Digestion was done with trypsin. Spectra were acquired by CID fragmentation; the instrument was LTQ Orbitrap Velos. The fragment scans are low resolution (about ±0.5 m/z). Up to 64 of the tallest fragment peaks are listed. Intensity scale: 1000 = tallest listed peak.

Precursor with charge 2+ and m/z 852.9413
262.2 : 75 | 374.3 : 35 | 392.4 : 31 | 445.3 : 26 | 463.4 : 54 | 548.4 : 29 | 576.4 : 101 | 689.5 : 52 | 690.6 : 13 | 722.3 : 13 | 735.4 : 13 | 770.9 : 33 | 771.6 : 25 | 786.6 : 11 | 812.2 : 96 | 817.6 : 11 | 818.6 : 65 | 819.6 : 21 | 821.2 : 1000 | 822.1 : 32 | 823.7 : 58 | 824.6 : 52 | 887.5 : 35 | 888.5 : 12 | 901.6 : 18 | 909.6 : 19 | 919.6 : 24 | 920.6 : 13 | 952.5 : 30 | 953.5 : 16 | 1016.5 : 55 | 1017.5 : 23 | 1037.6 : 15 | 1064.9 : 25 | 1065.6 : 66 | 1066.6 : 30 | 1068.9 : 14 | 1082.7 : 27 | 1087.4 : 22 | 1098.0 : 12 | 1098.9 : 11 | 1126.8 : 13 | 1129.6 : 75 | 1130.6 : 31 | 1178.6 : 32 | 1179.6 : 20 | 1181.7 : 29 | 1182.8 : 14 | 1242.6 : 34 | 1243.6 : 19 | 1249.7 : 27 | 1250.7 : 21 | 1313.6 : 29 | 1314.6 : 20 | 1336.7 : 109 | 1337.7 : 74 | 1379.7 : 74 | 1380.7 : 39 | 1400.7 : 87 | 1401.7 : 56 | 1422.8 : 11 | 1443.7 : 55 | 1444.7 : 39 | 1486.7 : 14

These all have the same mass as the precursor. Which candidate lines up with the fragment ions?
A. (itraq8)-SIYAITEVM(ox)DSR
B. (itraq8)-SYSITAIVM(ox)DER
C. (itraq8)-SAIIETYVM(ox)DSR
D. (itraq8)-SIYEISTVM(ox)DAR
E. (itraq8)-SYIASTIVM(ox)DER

(C)

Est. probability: 99%
Explained peaks:
y2: 262.2
b1: 392.4
b2-H2O: 445.3
b2: 463.4
a3: 548.4
b3: 576.4
b4: 689.5
b4 13C: 690.6
b5: 818.6
b5 13C: 819.6
y7: 887.5
y7 13C: 888.5
b6-H2O: 901.6
b6: 919.6
b6 13C: 920.6
y8: 1016.5
y8 13C: 1017.5
b7-NH3: 1065.6
b7-NH3 13C: 1066.6
b7: 1082.7
y9: 1129.6
y9 13C: 1130.6
b8: 1181.7
b8 13C: 1182.8
y10: 1242.6
y10 13C: 1243.6
y11: 1313.6
y11 13C: 1314.6
b10: 1443.7
b10 13C: 1444.7